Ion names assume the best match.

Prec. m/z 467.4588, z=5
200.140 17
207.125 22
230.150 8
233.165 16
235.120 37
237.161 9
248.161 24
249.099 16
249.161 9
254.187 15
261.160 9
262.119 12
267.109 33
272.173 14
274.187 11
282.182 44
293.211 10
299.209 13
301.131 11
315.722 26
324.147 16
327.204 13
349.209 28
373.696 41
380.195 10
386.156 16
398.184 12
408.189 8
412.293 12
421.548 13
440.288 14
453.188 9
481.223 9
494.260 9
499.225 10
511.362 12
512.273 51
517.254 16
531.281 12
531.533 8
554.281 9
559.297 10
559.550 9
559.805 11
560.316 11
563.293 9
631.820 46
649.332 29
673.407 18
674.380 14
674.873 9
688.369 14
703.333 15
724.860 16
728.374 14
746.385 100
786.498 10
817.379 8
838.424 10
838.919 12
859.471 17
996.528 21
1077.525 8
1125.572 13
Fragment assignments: 248.16 = y2 | 349.21 = y3 | 512.27 = y4 | 649.33 = y5 | 746.39 = y6 | 373.70 = y6^2 | 859.47 = y7 | 996.53 = y8 | 1125.57 = y9 | 563.29 = y9^2 | 631.82 = y10^2 | 421.55 = y10^3 | 724.86 = y11^2 | 838.42 = y13^2 | 511.36 = b4 | 230.15 = y2-H2O | 494.26 = y4-H2O | 728.37 = y6-H2O | 554.28 = y9-H2O^2 | 207.13 = PH-CO internal | 233.17 = LF-CO internal | 235.12 = PH internal | 249.10 = HE-H2O internal | 261.16 = LF internal | 262.12 = FN internal | 267.11 = HE internal | 301.13 = HY internal | 324.15 = WH internal | 380.20 = EHL internal | 398.18 = PHY internal | 453.19 = WHE internal | 517.25 = HEHL internal | 838.92 = y13^2 M+1
Best hit: (cam)-VLKLFNLWHEHLPHYTTK, possible, 60% or VLK(cam)LFNLWHEHLPHYTTK, unlikely, 15%

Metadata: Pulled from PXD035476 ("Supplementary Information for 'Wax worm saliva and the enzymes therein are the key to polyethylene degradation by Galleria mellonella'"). This one is from Galleria mellonella. Saliva diluted in Tris-Cl/NaCl/DTT/glycerol buffer; tryptic peptides separated on Easy-nLC 1000 with PepMap C18 (15 cm), 60 min gradient; Q Exactive HF, data-dependent top-15 HCD, positive mode; Sequest/Proteome Discoverer search. Recorded for this sample: material: saliva; time: larva; medium: beeswax. Cleavage enzyme: trypsin. Mass spectrometer: Q Exactive HF.